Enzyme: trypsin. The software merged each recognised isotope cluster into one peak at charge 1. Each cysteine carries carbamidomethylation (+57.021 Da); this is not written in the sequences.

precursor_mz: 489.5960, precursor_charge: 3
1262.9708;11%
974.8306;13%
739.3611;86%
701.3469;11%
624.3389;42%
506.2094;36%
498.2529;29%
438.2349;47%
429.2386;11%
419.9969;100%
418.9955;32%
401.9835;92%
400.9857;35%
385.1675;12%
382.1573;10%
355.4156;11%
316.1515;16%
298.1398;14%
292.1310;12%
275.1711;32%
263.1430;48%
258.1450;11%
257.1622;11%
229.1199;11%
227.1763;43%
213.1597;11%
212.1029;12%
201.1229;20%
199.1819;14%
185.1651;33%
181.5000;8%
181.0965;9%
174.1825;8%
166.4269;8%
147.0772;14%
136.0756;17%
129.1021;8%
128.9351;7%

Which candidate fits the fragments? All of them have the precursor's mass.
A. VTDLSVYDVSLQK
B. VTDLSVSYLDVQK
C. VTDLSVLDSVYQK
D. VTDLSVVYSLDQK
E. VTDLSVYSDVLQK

C; VTDLSVLDSVYQK.

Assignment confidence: firm
Peak identities: 129.1021 y1-18 | 136.0756 imm. Y | 201.1229 b2 | 257.1622 y2-18 | 258.1450 y2-17 | 275.1711 y2 | 298.1398 b3-18 | 316.1515 b3 | 429.2386 b4 | 438.2349 y3 | 498.2529 b5-18 | 624.3389 y5 | 739.3611 y6